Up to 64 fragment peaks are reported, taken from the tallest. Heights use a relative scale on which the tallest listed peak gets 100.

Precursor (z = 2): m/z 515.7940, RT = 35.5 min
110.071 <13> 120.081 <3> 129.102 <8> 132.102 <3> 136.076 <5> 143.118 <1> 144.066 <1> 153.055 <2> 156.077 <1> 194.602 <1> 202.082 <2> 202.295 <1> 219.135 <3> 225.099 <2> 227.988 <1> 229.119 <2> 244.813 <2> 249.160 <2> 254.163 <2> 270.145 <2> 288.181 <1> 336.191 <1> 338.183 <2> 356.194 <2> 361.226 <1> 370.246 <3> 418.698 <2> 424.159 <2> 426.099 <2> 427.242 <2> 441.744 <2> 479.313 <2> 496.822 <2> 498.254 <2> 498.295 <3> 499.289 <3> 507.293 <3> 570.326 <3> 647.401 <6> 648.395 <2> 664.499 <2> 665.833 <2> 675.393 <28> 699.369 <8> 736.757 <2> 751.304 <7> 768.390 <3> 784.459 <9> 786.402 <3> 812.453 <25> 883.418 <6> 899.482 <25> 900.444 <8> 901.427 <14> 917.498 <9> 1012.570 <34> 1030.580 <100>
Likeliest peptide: LQNLTELSL
ID confidence: firm
Other possibilities: none
Mass error: +2.7 ppm
Bond coverage: 6 of 8
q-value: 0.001
Protein: Leucine-rich repeat transmembrane protein FLRT1 (FLRT1, Q9NZU1)
Measured neutral mass: 1029.573 Da
Order not shown by the fragments: Q2-N3, L4-T5
Assignments: y1 at 132.102, y2 at 219.135, b3-H2O at 338.183, b3 at 356.194, b5 at 570.326, y6 at 675.393, b6 at 699.369, a7 at 784.459, b7 at 812.453, b8 at 899.482, y8 at 917.498, prec at 1030.580

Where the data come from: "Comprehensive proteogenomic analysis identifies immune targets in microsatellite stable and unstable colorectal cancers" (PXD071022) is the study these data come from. Sample origin: Homo sapiens. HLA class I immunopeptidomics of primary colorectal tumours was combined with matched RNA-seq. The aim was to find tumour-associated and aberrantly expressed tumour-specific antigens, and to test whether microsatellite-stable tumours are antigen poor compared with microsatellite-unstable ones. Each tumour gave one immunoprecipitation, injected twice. Recorded for this sample: material: primary tumor tissue (colon); clinical group: mucinous adenocarcinoma; extract: HLA class I peptides (W6/32 immunoprecipitation). The experiment did not involve protease digestion of the sample. MS/MS acquired on Orbitrap Ascend.